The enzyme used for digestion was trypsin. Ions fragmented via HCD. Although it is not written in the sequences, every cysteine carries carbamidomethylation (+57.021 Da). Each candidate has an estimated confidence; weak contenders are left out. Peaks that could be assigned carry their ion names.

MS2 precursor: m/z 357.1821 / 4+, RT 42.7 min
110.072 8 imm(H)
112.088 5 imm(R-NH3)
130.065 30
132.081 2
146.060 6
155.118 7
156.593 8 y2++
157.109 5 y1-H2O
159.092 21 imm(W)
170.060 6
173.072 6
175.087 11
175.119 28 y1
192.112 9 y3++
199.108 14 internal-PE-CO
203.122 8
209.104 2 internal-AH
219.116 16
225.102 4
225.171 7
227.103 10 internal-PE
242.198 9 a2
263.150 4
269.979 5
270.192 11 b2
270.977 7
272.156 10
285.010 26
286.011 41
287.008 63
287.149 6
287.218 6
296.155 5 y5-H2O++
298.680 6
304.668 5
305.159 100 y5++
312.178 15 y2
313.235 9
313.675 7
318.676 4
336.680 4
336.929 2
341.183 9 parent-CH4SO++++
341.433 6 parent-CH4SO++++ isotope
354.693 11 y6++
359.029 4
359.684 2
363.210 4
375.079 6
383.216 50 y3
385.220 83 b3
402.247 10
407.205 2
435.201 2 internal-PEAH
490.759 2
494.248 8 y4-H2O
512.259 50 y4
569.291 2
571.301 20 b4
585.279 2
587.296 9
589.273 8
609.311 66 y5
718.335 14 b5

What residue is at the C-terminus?
Arginine, R.

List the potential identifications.
RIDWM(ox)VPEAHR - almost certain, 99%

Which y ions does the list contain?
y1, y2, y3, y4, y5 and y6.

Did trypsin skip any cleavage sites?
1; cleavage was missed after R1.